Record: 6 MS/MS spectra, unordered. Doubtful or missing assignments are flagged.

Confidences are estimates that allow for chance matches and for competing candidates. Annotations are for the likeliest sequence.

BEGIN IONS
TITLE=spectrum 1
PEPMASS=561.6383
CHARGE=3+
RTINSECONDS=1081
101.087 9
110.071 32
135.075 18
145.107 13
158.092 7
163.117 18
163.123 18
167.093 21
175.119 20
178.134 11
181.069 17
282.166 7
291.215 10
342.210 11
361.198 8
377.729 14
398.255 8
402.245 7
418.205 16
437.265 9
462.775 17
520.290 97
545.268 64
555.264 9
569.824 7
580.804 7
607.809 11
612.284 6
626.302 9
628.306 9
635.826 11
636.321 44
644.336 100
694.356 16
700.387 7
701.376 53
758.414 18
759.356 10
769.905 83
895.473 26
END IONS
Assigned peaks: {"y1 +R": 175.119, "y4 +PSE(cam)": 545.268, "y5 +V": 644.336, "y6 +D": 759.356, "y8^2 +K(itraq4)E": 580.804, "y10^2 +IQ": 701.376, "b1 +(itraq4)-H": 282.166, "b4^2 +IQK(itraq4)": 398.255, "b5^2 +E": 462.775, "b6^2 +D": 520.290, "b7^2 +V": 569.824, "y1-17": 158.092, "y9-18^2": 635.826, "y9-17^2": 636.321, "K(itraq4)E internal": 402.245, "immonium H": 110.071, "cleaved tag": 145.107}
Proposed peptides:
#1 (itraq4)-HIQK(itraq4)EDVPSE(cam)R (prob. 0.70)
#2 none of these (prob. 0.30)

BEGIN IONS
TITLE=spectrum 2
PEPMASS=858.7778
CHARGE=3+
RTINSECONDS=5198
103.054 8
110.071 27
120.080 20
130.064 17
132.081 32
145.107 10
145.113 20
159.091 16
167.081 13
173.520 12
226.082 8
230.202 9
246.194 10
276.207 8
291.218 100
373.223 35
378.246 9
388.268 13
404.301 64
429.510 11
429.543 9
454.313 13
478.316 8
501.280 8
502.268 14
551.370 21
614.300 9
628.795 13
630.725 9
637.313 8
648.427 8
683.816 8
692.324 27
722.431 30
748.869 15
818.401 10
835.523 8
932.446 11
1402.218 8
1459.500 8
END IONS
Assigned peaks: {"y1 +K(itraq4)": 291.218, "y2 +I": 404.301, "y3 +F": 551.370, "y5 +GN": 722.431, "y6 +I": 835.523, "b2 +(itraq4)-IN(deam)": 373.223, "b3 +E": 502.268, "b6 +STQ": 818.401, "b7 +N": 932.446, "b10^2 +WHQ": 692.324, "b11^2 +L": 748.869, "b10-17^2": 683.816, "a1": 230.202, "immonium H": 110.071, "immonium F": 120.080, "immonium W": 159.091}
Proposed peptides:
#1 (itraq4)-IN(deam)ESTQNWHQLENIGNFIK(itraq4) (prob. 0.95)
Mods: an iTRAQ 4-plex tag on the N-terminus, deamidation on N2 and an iTRAQ 4-plex tag on K19
Protein: Calponin-1 (CNN1, P51911)

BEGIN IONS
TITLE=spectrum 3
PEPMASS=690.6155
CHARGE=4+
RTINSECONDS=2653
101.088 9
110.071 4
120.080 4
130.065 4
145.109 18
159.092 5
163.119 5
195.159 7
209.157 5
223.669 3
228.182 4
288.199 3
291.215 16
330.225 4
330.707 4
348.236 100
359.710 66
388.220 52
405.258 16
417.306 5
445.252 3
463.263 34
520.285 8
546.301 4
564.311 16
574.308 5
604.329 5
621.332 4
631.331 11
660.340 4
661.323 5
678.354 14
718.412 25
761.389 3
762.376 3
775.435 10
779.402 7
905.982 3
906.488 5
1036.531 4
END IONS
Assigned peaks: {"y1 +K(itraq4)": 291.215, "y2 +G": 348.236, "y3 +D": 463.263, "y4 +T": 564.311, "y5 +N": 678.354, "y6 +T": 779.402, "b1 +(itraq4)-K(itraq4)": 417.306, "b1^2": 209.157, "b3 +WD(cam)": 775.435, "b3^2": 388.220, "b7^2": 718.412, "b11^2": 905.982, "b11^3": 604.329, "y2-18": 330.225, "y3-18": 445.252, "y4-18": 546.301, "y5-18": 660.340, "y5-17": 661.323, "y6-18": 761.389, "y6-17": 762.376, "immonium F": 120.080, "immonium W": 159.092, "cleaved tag": 145.109, "b11^2+i": 906.488}
Proposed peptides:
#1 (itraq4)-K(itraq4)WD(cam)PYK(itraq4)QGFGNVATNTDGK(itraq4) (prob. 0.65)
#2 none of these (prob. 0.35)

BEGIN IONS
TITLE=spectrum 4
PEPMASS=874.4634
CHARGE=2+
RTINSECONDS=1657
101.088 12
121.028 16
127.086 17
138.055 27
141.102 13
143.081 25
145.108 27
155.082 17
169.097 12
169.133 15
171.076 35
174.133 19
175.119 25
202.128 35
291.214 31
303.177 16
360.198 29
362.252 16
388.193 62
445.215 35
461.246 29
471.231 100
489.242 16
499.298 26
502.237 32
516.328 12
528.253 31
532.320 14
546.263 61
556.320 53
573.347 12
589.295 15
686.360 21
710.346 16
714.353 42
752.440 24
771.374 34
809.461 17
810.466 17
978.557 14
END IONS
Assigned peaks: {"y1 +R": 175.119, "y3 +GA": 303.177, "y5 +PV": 499.298, "y6 +G": 556.320, "y8 +PV": 752.440, "y9 +G": 809.461, "b1 +(itraq4)-G": 202.128, "b2 +E(cam)": 388.193, "b3 +T": 489.242, "b4 +G": 546.263, "b6 +PA": 714.353, "b7 +G": 771.374, "b3-18": 471.231, "b4-18": 528.253, "a1": 174.133, "a2": 360.198, "a3": 461.246, "a6": 686.360, "GP-28 internal": 127.086, "PA-28 internal": 141.102, "GP internal": 155.082, "PA internal": 169.097, "cleaved tag": 145.108, "y9+i": 810.466}
Proposed peptides:
#1 (itraq4)-GE(cam)TGPAGPAGPVGPVGAR (prob. 0.90)
Mods: an iTRAQ 4-plex tag on the N-terminus and carbamidomethylation on E2
Protein: Collagen alpha-1(I) chain (COL1A1, P02452)

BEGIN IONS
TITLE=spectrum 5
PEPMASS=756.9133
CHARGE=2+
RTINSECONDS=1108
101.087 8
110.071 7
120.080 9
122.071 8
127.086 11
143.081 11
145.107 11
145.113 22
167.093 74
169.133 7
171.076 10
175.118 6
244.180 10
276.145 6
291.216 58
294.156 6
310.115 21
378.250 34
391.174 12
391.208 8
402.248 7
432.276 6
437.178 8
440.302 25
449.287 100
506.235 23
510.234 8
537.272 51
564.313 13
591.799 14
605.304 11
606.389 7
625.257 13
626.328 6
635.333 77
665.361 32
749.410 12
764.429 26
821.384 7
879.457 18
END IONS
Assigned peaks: {"y1 +K(itraq4)": 291.216, "y2 +S": 378.250, "y3 +A": 449.287, "y4 +D": 564.313, "y5 +T": 665.361, "y6 +V": 764.429, "y7 +D": 879.457, "y8^2 +H(cam)": 537.272, "y10^2 +PV": 635.333, "b1 +(itraq4)-V": 244.180, "b3 +PV": 440.302, "b5 +H(cam)D": 749.410, "y10-18^2": 626.328, "VH(cam) internal": 294.156, "H(cam)D internal": 310.115, "PVH(cam) internal": 391.208, "PVH(cam)D internal": 506.235, "H(cam)DVT internal": 510.234, "PVH(cam)DV internal": 605.304, "immonium H": 110.071}
Proposed peptides:
#1 (itraq4)-VPVH(cam)DVTDASK(itraq4) (prob. 0.75)
#2 none of these (prob. 0.25)

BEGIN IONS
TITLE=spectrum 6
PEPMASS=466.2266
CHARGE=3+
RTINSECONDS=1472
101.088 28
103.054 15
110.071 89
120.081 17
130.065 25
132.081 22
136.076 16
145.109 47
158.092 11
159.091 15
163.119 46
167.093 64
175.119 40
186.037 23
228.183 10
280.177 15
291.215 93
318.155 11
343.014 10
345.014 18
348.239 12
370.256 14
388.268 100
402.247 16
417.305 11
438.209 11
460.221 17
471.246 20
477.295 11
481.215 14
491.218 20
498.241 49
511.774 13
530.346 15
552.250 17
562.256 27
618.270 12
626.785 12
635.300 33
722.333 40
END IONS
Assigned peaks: {"y1 +R": 175.119, "y3 +H(cam)E": 498.241, "y4 +H": 635.300, "y4^2": 318.155, "y5 +S": 722.333, "b2 +(itraq4)-WC(cam)": 491.218, "b3 +A": 562.256, "y1-17": 158.092, "y3-17": 481.215, "y4-17": 618.270, "prec-18^3": 460.221, "immonium H": 110.071, "immonium W": 159.091, "cleaved tag": 145.109}
Proposed peptides:
#1 (itraq4)-WC(cam)ALSHH(cam)ER (prob. 0.60)
#2 (itraq4)-WC(cam)ALSHHE(cam)R (prob. 0.15)
#3 none of these (prob. 0.25)
The site of the modification is ambiguous.

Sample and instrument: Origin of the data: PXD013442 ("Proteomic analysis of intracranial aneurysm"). The sample was taken from Homo sapiens. Sample conditions: material: brain vessel tissue; groups in itraq mix: control and three intracranial aneurysm subgroups (pooled). The sample was digested using trypsin. MS/MS on LTQ Orbitrap, fragmentation by HCD.